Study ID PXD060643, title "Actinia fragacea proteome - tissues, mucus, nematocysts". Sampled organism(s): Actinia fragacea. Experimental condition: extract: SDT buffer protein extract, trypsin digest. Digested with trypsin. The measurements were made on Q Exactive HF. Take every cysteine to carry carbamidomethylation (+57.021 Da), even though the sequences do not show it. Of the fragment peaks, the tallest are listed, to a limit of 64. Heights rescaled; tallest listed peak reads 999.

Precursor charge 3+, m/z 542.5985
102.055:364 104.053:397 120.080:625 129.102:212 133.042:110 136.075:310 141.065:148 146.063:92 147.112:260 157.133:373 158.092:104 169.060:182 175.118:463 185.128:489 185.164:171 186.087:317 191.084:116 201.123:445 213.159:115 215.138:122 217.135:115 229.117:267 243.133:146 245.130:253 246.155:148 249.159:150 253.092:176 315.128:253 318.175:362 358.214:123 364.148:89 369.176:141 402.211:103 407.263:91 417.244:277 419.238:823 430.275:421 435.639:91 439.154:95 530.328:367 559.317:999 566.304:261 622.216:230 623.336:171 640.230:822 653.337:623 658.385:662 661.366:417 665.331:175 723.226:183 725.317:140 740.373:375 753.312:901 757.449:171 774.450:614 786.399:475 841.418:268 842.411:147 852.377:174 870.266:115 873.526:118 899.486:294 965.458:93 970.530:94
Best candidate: ANEVELETSSFPFR
Confidence: 99%
Other possibilities: -
Modified residues: none; Chemical formula: C72H108N18O25; Error: +0.2 ppm; Bonds covered: 8 of 13; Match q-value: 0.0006; Protein match: FAD-linked oxidoreductase DDB_G0289697-like (LOC116302398, A0A6P8IKQ8); Residues the ladder does not order: A1-N2, V4-E7, P12-F13
Peak assignments: y3 at 419.238; imm. F at 120.080; y5 at 653.337; y1 at 175.118; y6 at 740.373; imm. E at 102.055; b2 at 186.087; y7 at 841.418; y4 at 566.304; b3 at 315.128; b2-17 at 169.060; a2 at 158.092; y3-17 at 402.211